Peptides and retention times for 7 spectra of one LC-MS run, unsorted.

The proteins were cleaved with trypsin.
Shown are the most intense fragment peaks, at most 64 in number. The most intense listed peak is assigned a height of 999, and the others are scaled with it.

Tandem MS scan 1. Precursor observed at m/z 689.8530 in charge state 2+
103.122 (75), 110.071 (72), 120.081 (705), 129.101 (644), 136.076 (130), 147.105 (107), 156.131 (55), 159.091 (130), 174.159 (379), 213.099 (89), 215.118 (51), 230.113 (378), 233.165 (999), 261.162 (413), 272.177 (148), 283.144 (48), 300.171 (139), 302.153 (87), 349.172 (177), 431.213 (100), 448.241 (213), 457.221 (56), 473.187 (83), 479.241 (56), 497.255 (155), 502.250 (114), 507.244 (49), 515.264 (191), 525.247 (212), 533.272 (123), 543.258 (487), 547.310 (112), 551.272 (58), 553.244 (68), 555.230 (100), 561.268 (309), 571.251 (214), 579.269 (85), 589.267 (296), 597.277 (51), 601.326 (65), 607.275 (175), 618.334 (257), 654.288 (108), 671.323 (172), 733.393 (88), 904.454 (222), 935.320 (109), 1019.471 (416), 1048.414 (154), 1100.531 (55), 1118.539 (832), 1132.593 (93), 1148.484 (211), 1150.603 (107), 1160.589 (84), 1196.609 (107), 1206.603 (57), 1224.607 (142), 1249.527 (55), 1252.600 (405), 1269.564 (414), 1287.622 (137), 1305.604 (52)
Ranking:
  FIVDGNWVVSDK (confidence 99%)
Labelled peaks:
| m/z | ion |
|---|---|
| 120.081 | imm(F) |
| 129.101 | y1-H2O |
| 159.091 | imm(W) |
| 233.165 | a2 |
| 261.162 | b2 |
| 349.172 | y3 |
| 431.213 | y4-NH3 |
| 448.241 | y4 |
| 457.221 | internal GNWV |
| 547.310 | y5 |
| 551.272 | y10-NH3^2 |
| 733.393 | y6 |
| 904.454 | y8 |
| 1019.471 | y9 |
| 1100.531 | b10-NH3 |
| 1118.539 | y10 |
Recorded at 47.5 min

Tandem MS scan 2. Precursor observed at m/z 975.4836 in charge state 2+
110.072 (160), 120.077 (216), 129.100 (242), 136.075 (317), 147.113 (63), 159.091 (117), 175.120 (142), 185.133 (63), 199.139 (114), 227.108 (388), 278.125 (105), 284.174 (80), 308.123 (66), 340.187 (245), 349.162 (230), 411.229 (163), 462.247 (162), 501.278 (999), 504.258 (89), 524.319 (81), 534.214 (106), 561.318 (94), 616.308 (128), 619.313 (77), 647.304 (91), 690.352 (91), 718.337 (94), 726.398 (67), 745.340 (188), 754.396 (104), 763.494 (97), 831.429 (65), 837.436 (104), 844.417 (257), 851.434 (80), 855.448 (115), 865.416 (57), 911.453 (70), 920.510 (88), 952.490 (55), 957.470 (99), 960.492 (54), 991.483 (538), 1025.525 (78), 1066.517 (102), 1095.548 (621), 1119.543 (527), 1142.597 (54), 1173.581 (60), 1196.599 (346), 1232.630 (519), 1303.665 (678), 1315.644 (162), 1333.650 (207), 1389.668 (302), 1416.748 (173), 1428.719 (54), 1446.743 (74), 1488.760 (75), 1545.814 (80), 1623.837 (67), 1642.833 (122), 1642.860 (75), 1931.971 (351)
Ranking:
  SGYPEIALQFVEDPQTR (confidence 99%)
Labelled peaks:
| m/z | ion |
|---|---|
| 136.075 | imm(Y) |
| 175.120 | y1 |
| 308.123 | b3 |
| 340.187 | internal PEI |
| 501.278 | y4 |
| 534.214 | b5 |
| 616.308 | y5 |
| 619.313 | a6 |
| 647.304 | b6 |
| 718.337 | b7 |
| 745.340 | y6 |
| 831.429 | b8 |
| 844.417 | y7 |
| 991.483 | y8 |
| 1119.543 | y9 |
| 1232.630 | y10 |
| 1303.665 | y11 |
| 1416.748 | y12 |
| 1545.814 | y13 |
| 1642.833 | y14 |
Recorded at 57.4 min

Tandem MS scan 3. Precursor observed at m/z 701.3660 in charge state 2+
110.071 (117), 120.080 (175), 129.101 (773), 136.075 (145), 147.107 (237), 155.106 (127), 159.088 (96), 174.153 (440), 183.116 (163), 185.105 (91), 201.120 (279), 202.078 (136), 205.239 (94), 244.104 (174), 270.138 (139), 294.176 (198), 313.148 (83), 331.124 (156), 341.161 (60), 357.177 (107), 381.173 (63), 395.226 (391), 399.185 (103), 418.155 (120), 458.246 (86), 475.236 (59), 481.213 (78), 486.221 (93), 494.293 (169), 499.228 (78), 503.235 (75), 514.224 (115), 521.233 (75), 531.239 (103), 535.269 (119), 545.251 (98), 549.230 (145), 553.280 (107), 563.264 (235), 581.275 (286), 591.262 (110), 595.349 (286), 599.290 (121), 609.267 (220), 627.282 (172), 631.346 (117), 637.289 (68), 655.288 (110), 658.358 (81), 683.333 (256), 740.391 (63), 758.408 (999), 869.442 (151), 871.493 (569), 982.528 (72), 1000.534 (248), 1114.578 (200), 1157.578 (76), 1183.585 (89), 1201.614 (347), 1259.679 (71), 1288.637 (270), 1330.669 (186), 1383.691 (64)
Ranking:
  LSSNEIYTVTFK (confidence 99%)
Labelled peaks:
| m/z | ion |
|---|---|
| 120.080 | imm(F) |
| 129.101 | y1-H2O |
| 136.075 | imm(Y) |
| 183.116 | b2-H2O |
| 201.120 | b2 |
| 294.176 | y2 |
| 331.124 | internal SNE |
| 357.177 | internal NEI |
| 395.226 | y3 |
| 418.155 | internal SSNE |
| 494.293 | y4 |
| 514.224 | b5-NH3 |
| 531.239 | b5 |
| 595.349 | y5 |
| 740.391 | y6-H2O |
| 758.408 | y6 |
| 871.493 | y7 |
| 982.528 | y8-H2O |
| 1000.534 | y8 |
| 1114.578 | y9 |
| 1183.585 | y10-H2O |
| 1201.614 | y10 |
| 1288.637 | y11 |
Recorded at 39.3 min

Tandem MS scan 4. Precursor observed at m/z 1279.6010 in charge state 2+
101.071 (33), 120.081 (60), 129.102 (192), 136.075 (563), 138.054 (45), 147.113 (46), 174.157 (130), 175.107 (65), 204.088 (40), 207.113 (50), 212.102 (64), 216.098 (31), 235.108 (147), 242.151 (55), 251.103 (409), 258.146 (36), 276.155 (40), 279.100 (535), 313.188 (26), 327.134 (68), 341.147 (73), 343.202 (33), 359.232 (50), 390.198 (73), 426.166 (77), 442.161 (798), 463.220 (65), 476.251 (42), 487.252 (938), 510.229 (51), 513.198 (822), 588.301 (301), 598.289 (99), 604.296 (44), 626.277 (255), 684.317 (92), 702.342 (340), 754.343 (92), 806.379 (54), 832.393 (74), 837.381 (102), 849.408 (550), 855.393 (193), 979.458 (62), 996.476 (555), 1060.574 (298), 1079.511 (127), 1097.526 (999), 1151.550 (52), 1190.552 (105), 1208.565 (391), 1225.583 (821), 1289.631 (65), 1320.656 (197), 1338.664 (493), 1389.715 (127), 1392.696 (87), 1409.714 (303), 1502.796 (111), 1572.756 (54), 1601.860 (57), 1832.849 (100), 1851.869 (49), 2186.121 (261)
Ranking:
  FLDM(+15.99)GKDYYALQTFFNTPNEK (confidence 99%)
Labelled peaks:
| m/z | ion |
|---|---|
| 101.071 | imm(Q) |
| 120.081 | imm(F) |
| 129.102 | y1-H2O |
| 136.075 | imm(Y) |
| 147.113 | y1 |
| 207.113 | internal YA-CO |
| 212.102 | internal PN |
| 216.098 | internal NT |
| 235.108 | internal YA |
| 242.151 | internal LQ |
| 251.103 | internal DY-CO |
| 258.146 | y2-H2O |
| 276.155 | y2 |
| 279.100 | internal DY |
| 313.188 | internal ALQ |
| 327.134 | internal YY |
| 341.147 | internal PNE |
| 390.198 | y3 |
| 442.161 | internal DYY |
| 476.251 | internal YALQ |
| 487.252 | y4 |
| 513.198 | internal DYYA |
| 588.301 | y5 |
| 604.296 | y10-H2O^2 |
| 702.342 | y6 |
| 832.393 | y7-NH3 |
| 849.408 | y7 |
| 855.393 | b14^2 |
| 979.458 | y8-NH3 |
| 996.476 | y8 |
| 1079.511 | y9-H2O |
| 1097.526 | y9 |
| 1208.565 | y10-NH3 |
| 1225.583 | y10 |
| 1320.656 | y11-H2O |
| 1338.664 | y11 |
| 1392.696 | y12-NH3 |
| 1409.714 | y12 |
| 1572.756 | y13 |
| 1832.849 | y15-H2O |
Recorded at 60.1 min

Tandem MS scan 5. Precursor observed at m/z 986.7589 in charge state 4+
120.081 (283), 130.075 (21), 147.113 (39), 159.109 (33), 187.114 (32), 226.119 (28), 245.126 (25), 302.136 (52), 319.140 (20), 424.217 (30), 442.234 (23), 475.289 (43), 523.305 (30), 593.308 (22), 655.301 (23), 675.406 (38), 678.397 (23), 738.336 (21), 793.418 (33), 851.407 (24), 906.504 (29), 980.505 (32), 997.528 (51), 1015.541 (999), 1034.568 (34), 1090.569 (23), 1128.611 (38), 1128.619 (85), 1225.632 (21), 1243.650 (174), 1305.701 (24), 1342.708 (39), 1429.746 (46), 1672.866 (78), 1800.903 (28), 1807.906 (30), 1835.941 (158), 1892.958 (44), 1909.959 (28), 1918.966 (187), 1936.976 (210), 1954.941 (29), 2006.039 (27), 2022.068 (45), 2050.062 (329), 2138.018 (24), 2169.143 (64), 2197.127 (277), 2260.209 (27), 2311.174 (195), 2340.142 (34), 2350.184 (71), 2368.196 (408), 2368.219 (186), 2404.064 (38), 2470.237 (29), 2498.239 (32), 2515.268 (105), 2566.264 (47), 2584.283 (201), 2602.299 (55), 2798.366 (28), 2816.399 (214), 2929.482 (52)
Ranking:
  LVQTVHDLQGTITHEYTLFNGFSVDLPQDTVNTLK (confidence 99%)
Labelled peaks:
| m/z | ion |
|---|---|
| 120.081 | imm(F) |
| 147.113 | y1 |
| 226.119 | internal PQ |
| 302.136 | internal SVD |
| 319.140 | internal FNG |
| 475.289 | y4 |
| 655.301 | internal PQDTVN |
| 675.406 | y6 |
| 678.397 | b6 |
| 793.418 | b7 |
| 906.504 | b8 |
| 997.528 | y9-H2O |
| 1015.541 | y9 |
| 1034.568 | b9 |
| 1090.569 | b19-NH3^2 |
| 1128.619 | y10 |
| 1225.632 | y11-H2O |
| 1243.650 | y11 |
| 1305.701 | b12 |
| 1342.708 | y12 |
| 1429.746 | y13 |
| 1672.866 | b15 |
| 1835.941 | b16 |
| 1918.966 | b17-H2O |
| 1936.976 | b17 |
| 2022.068 | a18 |
| 2050.062 | b18 |
| 2169.143 | a19 |
| 2197.127 | b19 |
| 2311.174 | b20 |
| 2350.184 | b21-H2O |
| 2368.196 | b21 |
| 2498.239 | b22-NH3 |
| 2515.268 | b22 |
| 2584.283 | b23-H2O |
| 2602.299 | b23 |
| 2798.366 | b25-H2O |
| 2816.399 | b25 |
| 2929.482 | b26 |
Recorded at 68.2 min

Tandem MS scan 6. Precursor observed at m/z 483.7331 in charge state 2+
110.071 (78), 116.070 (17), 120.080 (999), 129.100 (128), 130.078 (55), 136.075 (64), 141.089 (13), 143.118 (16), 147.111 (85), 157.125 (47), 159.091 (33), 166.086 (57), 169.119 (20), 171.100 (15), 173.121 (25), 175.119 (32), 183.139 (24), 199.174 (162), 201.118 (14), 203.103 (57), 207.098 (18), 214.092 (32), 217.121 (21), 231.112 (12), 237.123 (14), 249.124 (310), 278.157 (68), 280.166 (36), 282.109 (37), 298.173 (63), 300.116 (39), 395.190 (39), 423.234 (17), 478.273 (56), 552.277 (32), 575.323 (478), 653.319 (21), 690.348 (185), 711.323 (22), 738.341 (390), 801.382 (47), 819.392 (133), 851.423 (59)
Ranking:
  FEDPSLMK (confidence 95%)
Labelled peaks:
| m/z | ion |
|---|---|
| 120.080 | imm(F) |
| 147.111 | y1 |
| 249.124 | a2 |
| 278.157 | y2 |
| 478.273 | y4 |
| 575.323 | y5 |
| 690.348 | y6 |
| 801.382 | y7-H2O |
| 819.392 | y7 |
Recorded at 18.9 min

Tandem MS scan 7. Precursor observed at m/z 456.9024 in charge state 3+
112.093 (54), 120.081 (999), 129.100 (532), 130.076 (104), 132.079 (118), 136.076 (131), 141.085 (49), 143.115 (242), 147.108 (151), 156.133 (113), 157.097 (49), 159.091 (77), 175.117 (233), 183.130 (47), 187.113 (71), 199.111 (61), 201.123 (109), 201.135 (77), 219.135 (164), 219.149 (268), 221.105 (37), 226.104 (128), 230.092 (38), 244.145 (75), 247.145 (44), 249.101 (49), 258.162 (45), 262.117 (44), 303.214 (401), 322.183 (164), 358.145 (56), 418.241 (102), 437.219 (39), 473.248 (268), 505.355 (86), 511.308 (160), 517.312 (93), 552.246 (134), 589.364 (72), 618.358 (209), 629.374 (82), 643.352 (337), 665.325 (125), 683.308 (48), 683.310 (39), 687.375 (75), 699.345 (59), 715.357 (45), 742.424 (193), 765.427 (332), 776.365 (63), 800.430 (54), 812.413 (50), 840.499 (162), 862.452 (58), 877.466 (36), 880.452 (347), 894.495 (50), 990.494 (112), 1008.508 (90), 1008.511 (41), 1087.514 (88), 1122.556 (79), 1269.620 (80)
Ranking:
  VFNQDFTVDKR (confidence 99%)
Labelled peaks:
| m/z | ion |
|---|---|
| 120.081 | imm(F) |
| 175.117 | y1 |
| 219.149 | a2 |
| 247.145 | b2 |
| 303.214 | y2 |
| 418.241 | y3 |
| 517.312 | y4 |
| 618.358 | y5 |
| 765.427 | y6 |
| 880.452 | y7 |
| 990.494 | y8-H2O |
| 1008.511 | y8 |
| 1122.556 | y9 |
| 1269.620 | y10 |
Recorded at 13.6 min